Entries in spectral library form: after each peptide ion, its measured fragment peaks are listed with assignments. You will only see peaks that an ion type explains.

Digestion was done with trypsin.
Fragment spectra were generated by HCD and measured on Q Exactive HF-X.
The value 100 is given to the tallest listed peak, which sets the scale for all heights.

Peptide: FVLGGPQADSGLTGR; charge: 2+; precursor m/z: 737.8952
219.152/100 [a2] 247.147/98 [b2]
1115.557/89 [y12] 501.260/58 [y10++]
1001.513/54 [y10] 705.361/45 [y7]
120.083/45 [imm. F] 614.826/44 [y13++]
1228.644/44 [y13] 776.398/42 [y8]
1058.536/38 [y11] 590.333/37 [y6]
529.772/23 [y11++] 333.193/20 [y3]
558.282/14 [y12++] 226.122/13 [internal PQ]
446.281/12 [y4] 503.300/11 [y5]
232.144/11 [y2] 904.456/11 [y9]
215.142/9 [internal LT] 360.232/8 [b3]
492.748/8 [y10-NH3++] 101.073/6 [imm. Q]
228.137/6 [internal LGG] 474.277/5 [b5]
340.167/5 [internal GGPQ] 887.430/5 [y9-NH3]
342.219/5 [b3-H2O] 175.122/5 [y1]
521.262/4 [y11-NH3++] 728.892/4 [p-H2O++]
417.254/4 [b4] 283.145/4 [internal GPQ]
Assignment confidence: near certain

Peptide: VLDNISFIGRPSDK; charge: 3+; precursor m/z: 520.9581
185.167/100 [a2] 1006.544/71 [y9]
659.355/47 [y6] 674.855/38 [y12++]
772.440/35 [y7] 919.510/29 [y8]
343.165/27 [internal LDN] 120.082/26 [imm. F]
503.775/25 [y9++] 213.162/23 [b2]
129.104/18 [y1-H2O] 147.115/16 [y1]
731.396/15 [y13++] 617.337/13 [y11++]
446.231/13 [y4] 130.088/10 [y1-NH3]
460.258/9 [y8++] 666.344/8 [y12-NH3++]
315.170/8 [internal NIS]
Assignment confidence: near certain